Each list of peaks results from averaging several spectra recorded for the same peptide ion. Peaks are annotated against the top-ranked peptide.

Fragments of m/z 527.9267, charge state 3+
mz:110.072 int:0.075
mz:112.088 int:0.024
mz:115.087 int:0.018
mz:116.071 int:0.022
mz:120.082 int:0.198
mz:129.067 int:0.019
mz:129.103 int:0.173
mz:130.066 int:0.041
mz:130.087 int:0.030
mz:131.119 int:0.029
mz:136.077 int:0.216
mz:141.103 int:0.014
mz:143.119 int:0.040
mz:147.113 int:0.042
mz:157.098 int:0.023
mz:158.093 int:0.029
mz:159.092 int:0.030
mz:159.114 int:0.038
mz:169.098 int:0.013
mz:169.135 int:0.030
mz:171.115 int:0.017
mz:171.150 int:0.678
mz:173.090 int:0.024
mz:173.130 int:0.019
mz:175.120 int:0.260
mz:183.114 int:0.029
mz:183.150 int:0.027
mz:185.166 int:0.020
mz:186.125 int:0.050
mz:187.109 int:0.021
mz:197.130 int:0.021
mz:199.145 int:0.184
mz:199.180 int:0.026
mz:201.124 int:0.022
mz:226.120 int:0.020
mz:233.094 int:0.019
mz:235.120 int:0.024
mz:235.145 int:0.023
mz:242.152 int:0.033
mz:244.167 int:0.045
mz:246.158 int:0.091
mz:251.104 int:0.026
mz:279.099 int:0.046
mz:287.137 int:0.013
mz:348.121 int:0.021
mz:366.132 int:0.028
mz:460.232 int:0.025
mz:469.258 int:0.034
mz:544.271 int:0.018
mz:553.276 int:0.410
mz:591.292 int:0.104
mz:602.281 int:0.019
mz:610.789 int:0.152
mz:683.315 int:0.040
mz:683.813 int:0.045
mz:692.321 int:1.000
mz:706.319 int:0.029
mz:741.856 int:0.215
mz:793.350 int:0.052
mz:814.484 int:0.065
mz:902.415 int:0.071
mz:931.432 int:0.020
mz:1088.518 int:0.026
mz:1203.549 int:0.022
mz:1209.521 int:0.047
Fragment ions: 175.120 y1 | 591.292 y4 | 706.319 y5 | 553.276 y9^2 | 610.789 y10^2 | 692.321 y11^2 | 741.856 y12^2 | 199.145 b2 | 158.093 y1-17 | 287.137 y2-17 | 902.415 y7-17 | 1088.518 y9-17 | 544.271 y9-18^2 | 1203.549 y10-17 | 602.281 y10-17^2 | 683.315 y11-18^2 | 683.813 y11-17^2 | 171.150 a2 | 129.103 int. VG-28 | 157.098 int. VG | 159.114 int. SV-28 | 169.098 int. SV-18 | 187.109 int. SV | 251.104 int. YD-28 | 279.099 int. YD | 348.121 int. YDS-18 | 366.132 int. YDS | 112.088 R-17 immonium | 136.077 Y immonium | 159.092 W immonium
Call: VVYDSVGRDTWER
Posterior probability: 99%
Modifications: none
Calculated mass: 1580.7583 Da
Matched intensity: 75%
Backbone bonds with an ion: 7 of 12
Species: Escherichia coli

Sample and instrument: This one is from Escherichia coli. The experiment used HCD for fragmentation.